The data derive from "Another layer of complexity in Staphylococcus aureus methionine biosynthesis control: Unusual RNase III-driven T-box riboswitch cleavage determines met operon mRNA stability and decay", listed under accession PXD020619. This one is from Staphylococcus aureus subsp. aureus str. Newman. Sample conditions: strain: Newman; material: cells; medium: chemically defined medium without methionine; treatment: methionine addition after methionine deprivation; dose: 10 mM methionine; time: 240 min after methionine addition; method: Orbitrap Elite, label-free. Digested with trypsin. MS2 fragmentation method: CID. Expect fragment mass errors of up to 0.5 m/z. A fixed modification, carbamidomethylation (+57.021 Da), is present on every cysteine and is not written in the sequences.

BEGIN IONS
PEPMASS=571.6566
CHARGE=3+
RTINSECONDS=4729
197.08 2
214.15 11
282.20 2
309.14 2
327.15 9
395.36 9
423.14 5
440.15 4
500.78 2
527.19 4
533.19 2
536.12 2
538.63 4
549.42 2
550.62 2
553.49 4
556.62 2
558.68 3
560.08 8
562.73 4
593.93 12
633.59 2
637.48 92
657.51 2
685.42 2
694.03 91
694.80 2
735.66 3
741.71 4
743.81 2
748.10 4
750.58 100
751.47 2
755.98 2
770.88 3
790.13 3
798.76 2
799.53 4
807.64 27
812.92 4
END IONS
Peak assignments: y10++ = 593.93, y11++ = 637.48, y12++ = 694.03, y13++ = 750.58, y14++ = 807.64, b2 = 214.15, b3 = 327.15, b4 = 440.15, b5 = 527.19, b2-NH3 = 197.08, b4-NH3 = 423.14
Proposed peptide: VNLLSAQEEIELAKR
Est. probability: 99%
Calculated monoisotopic mass: 1711.9468 Da
Matched intensity: 80%
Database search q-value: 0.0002
From protein: RNA polymerase sigma factor SigA (sigA, P0A0I8)
Position in protein: 109-123
Measured neutral mass: 1711.948 Da
Order taken from the database: A6-R15